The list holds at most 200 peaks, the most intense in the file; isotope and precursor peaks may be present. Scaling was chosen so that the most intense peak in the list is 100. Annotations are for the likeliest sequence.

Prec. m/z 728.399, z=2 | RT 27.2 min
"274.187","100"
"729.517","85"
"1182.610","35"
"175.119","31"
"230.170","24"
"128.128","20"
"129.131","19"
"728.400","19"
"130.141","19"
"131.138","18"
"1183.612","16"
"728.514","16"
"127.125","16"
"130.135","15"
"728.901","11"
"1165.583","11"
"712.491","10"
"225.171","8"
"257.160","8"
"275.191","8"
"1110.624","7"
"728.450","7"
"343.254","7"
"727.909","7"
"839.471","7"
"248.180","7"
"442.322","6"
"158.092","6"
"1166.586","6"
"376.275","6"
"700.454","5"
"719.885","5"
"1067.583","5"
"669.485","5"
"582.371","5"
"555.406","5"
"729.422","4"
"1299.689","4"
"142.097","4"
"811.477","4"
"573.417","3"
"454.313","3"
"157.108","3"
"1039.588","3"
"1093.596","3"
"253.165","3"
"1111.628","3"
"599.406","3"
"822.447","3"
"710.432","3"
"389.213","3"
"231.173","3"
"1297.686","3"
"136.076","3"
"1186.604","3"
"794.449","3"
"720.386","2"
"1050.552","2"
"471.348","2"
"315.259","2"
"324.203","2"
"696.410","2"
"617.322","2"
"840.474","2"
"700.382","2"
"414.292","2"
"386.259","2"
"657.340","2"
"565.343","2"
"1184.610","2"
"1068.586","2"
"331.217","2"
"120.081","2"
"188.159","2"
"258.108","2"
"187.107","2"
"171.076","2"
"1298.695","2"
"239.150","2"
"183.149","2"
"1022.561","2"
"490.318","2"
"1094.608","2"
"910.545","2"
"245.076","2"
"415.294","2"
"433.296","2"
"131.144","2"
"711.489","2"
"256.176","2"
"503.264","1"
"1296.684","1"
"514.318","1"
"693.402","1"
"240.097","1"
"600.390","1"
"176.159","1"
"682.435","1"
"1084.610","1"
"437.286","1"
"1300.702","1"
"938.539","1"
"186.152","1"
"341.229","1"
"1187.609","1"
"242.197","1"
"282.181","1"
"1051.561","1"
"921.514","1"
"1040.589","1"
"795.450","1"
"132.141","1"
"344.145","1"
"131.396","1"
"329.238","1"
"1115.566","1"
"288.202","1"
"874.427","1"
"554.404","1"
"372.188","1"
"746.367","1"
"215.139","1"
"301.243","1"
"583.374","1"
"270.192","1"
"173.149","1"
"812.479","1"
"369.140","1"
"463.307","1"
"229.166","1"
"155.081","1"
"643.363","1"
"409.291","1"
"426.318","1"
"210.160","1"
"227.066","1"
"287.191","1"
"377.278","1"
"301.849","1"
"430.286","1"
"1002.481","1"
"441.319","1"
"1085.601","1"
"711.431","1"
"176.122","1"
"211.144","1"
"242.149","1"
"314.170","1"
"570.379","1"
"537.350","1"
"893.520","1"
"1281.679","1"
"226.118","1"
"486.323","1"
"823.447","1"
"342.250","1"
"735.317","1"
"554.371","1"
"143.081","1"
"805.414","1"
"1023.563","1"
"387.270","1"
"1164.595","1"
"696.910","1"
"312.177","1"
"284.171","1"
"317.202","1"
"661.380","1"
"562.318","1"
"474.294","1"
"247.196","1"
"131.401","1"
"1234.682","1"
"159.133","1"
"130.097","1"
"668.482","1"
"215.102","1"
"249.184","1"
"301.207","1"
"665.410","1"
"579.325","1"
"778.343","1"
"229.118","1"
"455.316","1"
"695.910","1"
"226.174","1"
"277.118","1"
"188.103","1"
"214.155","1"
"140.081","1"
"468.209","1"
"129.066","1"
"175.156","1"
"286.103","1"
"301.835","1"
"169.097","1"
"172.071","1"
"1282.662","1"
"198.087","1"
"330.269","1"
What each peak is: 175.12 (y1 +R), 274.19 (y2 +V), 389.21 (y3 +D), 617.32 (y5 +VE), 746.37 (y6 +E), 874.43 (y7 +Q), 1002.48 (y8 +Q), 1115.57 (y9 +L), 1186.60 (y10 +A), 1299.69 (y11 +I), 270.19 (b2 +RI), 341.23 (b3 +A), 454.31 (b4 +L), 582.37 (b5 +Q), 710.43 (b6 +Q), 839.47 (b7 +E), 938.54 (b8 +V), 1067.58 (b9 +E), 1182.61 (b10 +D), 1281.68 (b11 +V), 157.11 (y1-H2O), 158.09 (y1-NH3), 256.18 (y2-H2O), 257.16 (y2-NH3), 372.19 (y3-NH3), 1282.66 (y11-NH3), 253.17 (b2-NH3), 324.20 (b3-NH3), 437.29 (b4-NH3), 565.34 (b5-NH3), 693.40 (b6-NH3), 822.45 (b7-NH3), 921.51 (b8-NH3), 1050.55 (b9-NH3), 1164.60 (b10-H2O), 1165.58 (b10-NH3), 242.20 (a2), 426.32 (a4), 682.44 (a6), 811.48 (a7), 910.55 (a8), 1039.59 (a9), 719.89 (parent-NH3^2), 728.40 (parent^2), 187.11 (internal-DV-CO), 214.16 (internal-LQ-CO), 215.10 (internal-DV), 227.07 (internal-ED-H2O), 229.12 (internal-EV), 240.10 (internal-QE-H2O), 242.15 (internal-LQ), 245.08 (internal-ED), 258.11 (internal-QE), 344.15 (internal-VED), 127.13 (tag reporter), 128.13 (tag reporter), 129.13 (tag reporter), 130.14 (tag reporter), 130.14 (tag reporter), 131.14 (tag reporter), 131.14 (tag reporter), 176.12 (y1 isotope), 275.19 (y2 isotope), 455.32 (b4 isotope), 583.37 (b5 isotope), 711.43 (b6 isotope), 720.39 (parent-NH3^2 isotope), 728.90 (parent^2 isotope), 812.48 (a7 isotope), 823.45 (b7-NH3 isotope), 840.47 (b7 isotope), 1040.59 (a9 isotope), 1051.56 (b9-NH3 isotope), 1068.59 (b9 isotope), 1166.59 (b10-NH3 isotope), 1183.61 (b10 isotope), 1184.61 (b10 2nd isotope), 1187.61 (y10 isotope), 1300.70 (y11 isotope)
Peptide: RIALQQEVEDVR
Probability correct: 99%
Elemental formula: C61H106N20O21; Protein match: Paramyosin (A0A286QYA2); Residues: 601-612

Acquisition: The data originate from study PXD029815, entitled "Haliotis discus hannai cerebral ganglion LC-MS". This one is from Haliotis discus hannai. Experimental condition: run type: fraction series; material: cerebral ganglion; time of day: 00:00 (group D) and 12:00 (group L) mixed in TMT set. Digestion protease: trypsin. Instrument: LTQ FT, HCD.